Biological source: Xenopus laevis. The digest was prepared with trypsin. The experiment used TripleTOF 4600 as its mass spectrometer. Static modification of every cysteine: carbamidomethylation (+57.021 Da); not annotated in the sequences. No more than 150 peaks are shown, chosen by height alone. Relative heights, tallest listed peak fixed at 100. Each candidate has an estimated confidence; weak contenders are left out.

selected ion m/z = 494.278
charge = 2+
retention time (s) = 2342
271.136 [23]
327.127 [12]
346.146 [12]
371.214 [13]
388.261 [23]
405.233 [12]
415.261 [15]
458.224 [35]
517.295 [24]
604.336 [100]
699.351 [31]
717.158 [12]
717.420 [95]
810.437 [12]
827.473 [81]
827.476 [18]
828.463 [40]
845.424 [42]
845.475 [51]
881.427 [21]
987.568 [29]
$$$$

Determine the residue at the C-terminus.
Lysine [K].

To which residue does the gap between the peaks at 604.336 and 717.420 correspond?
The spacing comes out at 113.084. That corresponds to leucine or isoleucine (L/I), residue mass 113.084.

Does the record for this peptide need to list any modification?
No, none.

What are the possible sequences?
AAQLSEQLK
Confidence in the match: 99%
Runners-up: none in contention

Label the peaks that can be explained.
| m/z | ion |
|---|---|
| 604.336 | y5+ |
| 717.420 | y6+ |
| 827.473 | y7-H2O+ |
| 845.475 | y7+ |
| 828.463 | y7-NH3+ |
| 458.224 | int(QLSE) |
| 517.295 | y4+ |
| 271.136 | b3+ |
| 388.261 | y3+ |

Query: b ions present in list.
b3.

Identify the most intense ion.
The ion y5+ gives the peak at m/z 604.336; it corresponds to the last 5 residues (SEQLK), charge 1+.

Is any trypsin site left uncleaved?
Zero missed sites.